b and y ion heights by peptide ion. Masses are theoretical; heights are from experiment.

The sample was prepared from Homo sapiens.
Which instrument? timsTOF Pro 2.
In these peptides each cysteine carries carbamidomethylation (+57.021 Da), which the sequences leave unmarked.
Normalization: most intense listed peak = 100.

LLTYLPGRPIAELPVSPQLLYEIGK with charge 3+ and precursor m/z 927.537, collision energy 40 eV
-----
227.175(36) b2
328.223(12) b3
446.261(22) y4
491.286(15) b4
530.805(25) y9(2+)
562.845(42) b10(2+)
574.322(35) y10(2+)
598.364(23) b11(2+)
604.370(76) b5
609.324(26) y5
662.885(40) b12(2+)
672.382(100) y12(2+)
719.427(28) b13(2+)
722.408(39) y6
728.924(36) y13(2+)
767.953(34) b14(2+)
817.487(21) b15(2+)
835.492(23) y7
861.003(3) b16(2+)
914.546(21) b8
934.032(21) y17(2+)
963.551(23) y8
1060.604(23) y9
1086.643(13) b20(2+)
1089.120(24) y20(2+)
1145.662(22) y21(2+)
1147.636(3) y10
1195.720(12) b11
1227.194(30) y22(2+)
1246.704(18) y11
1277.718(32) y23(2+)
1289.238(15) b23(2+)
1324.762(11) b12
1334.260(25) y24(2+)
1343.757(18) y12
1437.846(20) b13
1456.841(3) y13
-----

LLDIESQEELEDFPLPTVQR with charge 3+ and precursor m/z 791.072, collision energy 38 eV
-----
303.178(22) y2
402.246(25) y3
405.745(70) y7(2+)
455.286(23) b4
479.279(48) y8(2+)
503.294(38) y4
584.329(45) b5
600.346(73) y5
601.314(35) y10(2+)
671.361(24) b6
713.430(32) y6
799.420(23) b7
810.483(100) y7
928.462(18) b8
957.552(40) y8
1015.508(28) y17(2+)
1057.505(10) b9
1072.579(43) y9
1129.563(32) y19(2+)
1170.589(22) b10
1201.621(47) y10
1299.631(17) b11
1314.705(8) y11
1414.658(20) b12
1561.727(13) b13
-----

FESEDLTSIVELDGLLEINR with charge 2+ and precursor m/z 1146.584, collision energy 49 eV
-----
277.118(100) b2
289.162(89) y2
364.150(73) b3
402.246(66) y3
493.193(16) b4
531.289(71) y4
608.220(60) b5
644.373(26) y5
721.304(47) b6
757.457(37) y6
814.478(47) y7
822.352(18) b7
909.384(24) b8
929.505(27) y8
1022.468(41) b9
1042.589(47) y9
1121.536(73) b10
1171.632(51) y10
1250.579(34) b11
1270.700(33) y11
1363.663(41) b12
1383.784(53) y12
1470.816(29) y13
1571.864(34) y14
-----

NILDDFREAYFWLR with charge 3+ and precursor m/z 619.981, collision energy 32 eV
-----
474.282(40) y3
621.351(37) y4
644.335(63) y9(2+)
701.849(45) y10(2+)
759.362(100) y11(2+)
784.414(33) y5
815.904(72) y12(2+)
984.494(51) y7
-----

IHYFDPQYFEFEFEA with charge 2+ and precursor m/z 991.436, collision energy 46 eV
-----
642.277(78) y5
676.309(100) b5
901.420(37) b7
1064.484(44) b8
1340.595(51) b10
-----

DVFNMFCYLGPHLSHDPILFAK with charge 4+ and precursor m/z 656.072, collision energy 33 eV
-----
215.103(64) b2
362.171(49) b3
365.218(72) y3
402.237(51) y7(2+)
476.214(63) b4
478.302(21) y4
591.386(35) y5
607.254(47) b5
639.354(24) y11(2+)
687.880(47) y12(2+)
688.439(24) y6
716.391(54) y13(2+)
803.466(11) y7
854.464(38) y15(2+)
934.480(56) y16(2+)
940.525(39) y8
1008.014(100) y17(2+)
1027.557(30) y9
1073.534(79) y18(2+)
1130.556(36) y19(2+)
-----

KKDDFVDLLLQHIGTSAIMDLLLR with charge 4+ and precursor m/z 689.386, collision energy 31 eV
-----
288.203(44) y2
380.723(92) y6(2+)
401.287(53) y3
481.253(75) b8(2+)
514.371(59) y4
594.337(71) b10(2+)
595.334(85) y11(2+)
629.398(67) y5
634.320(57) b5
658.366(40) b11(2+)
720.406(42) y13(2+)
733.388(34) b6
760.439(81) y6
783.438(55) b13(2+)
784.435(84) y14(2+)
840.977(38) y15(2+)
848.415(73) b7
873.523(33) y7
897.519(44) y16(2+)
905.989(91) b16(2+)
941.507(100) b17(2+)
961.499(27) b8
998.049(51) b18(2+)
1011.574(55) y18(2+)
1031.592(38) y9
1121.083(34) b20(2+)
-----

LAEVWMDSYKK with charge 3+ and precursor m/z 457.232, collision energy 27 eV
-----
314.171(57) b3
438.271(65) y3
479.229(6) y7(2+)
525.303(34) y4
593.284(48) y9(2+)
599.319(43) b5
612.292(6) b10(2+)
628.803(43) y10(2+)
771.371(74) y6
957.450(100) y7
1056.518(41) y8
-----